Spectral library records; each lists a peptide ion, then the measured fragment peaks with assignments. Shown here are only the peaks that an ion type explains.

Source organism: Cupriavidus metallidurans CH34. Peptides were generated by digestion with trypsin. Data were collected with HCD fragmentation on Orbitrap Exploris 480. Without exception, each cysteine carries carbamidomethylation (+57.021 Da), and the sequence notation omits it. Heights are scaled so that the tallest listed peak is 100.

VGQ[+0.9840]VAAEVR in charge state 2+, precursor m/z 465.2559
[102.055,16] (imm(E)),
[112.087,3] (imm(R-NH3)),
[129.102,100] (a2),
[143.118,4] (internal VA-CO),
[157.097,19] (b2),
[158.093,4] (y1-NH3),
[159.077,3] (internal GQ[+0.9840]-CO),
[171.113,4] (internal VA),
[175.119,20] (y1),
[187.071,7] (internal GQ[+0.9840]),
[258.145,5] (a3),
[274.186,16] (y2),
[286.140,21] (b3),
[403.230,5] (y3),
[474.268,13] (y4),
[545.304,35] (y5),
[644.373,20] (y6),
[773.417,8] (y7),
[830.435,32] (y8)
Estimated probability: 99%

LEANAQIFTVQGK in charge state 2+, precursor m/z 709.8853
[147.113,25] (y1),
[186.087,37] (internal AN),
[204.136,16] (y2),
[215.139,63] (a2),
[243.133,100] (b2),
[314.182,35] (y3-H2O),
[315.168,37] (y3-NH3),
[332.195,63] (y3),
[431.261,17] (y4),
[532.308,34] (y5),
[679.379,66] (y6),
[792.461,53] (y7),
[1176.635,26] (y11)
Estimated probability: 99%

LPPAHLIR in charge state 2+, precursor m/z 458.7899
[110.071,23] (imm(H)),
[175.119,18] (y1),
[183.149,27] (a2),
[211.145,11] (b2),
[223.157,4] (internal HL-CO),
[251.151,5] (internal HL),
[269.677,7] (y4^2),
[306.157,4] (internal PAH),
[353.721,24] (y6^2),
[402.246,53] (y7^2),
[419.242,4] (internal PAHL),
[538.343,8] (y4),
[609.386,9] (y5),
[689.415,6] (y6-NH3),
[706.435,100] (y6),
[803.487,5] (y7)
Estimated probability: 99%

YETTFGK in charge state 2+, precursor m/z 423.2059
[102.055,5] (imm(E)),
[120.081,14] (imm(F)),
[129.102,13] (y1-H2O),
[130.086,6] (y1-NH3),
[136.076,100] (imm(Y)),
[147.113,11] (y1),
[185.092,2] (internal TT-H2O),
[186.124,4] (y2-H2O),
[203.102,2] (internal TT),
[204.134,17] (y2),
[265.118,22] (a2),
[293.112,5] (b2),
[351.202,16] (y3),
[452.251,5] (y4),
[535.292,1] (y5-H2O),
[553.297,13] (y5),
[664.330,6] (y6-H2O),
[682.340,8] (y6)
Estimated probability: 99%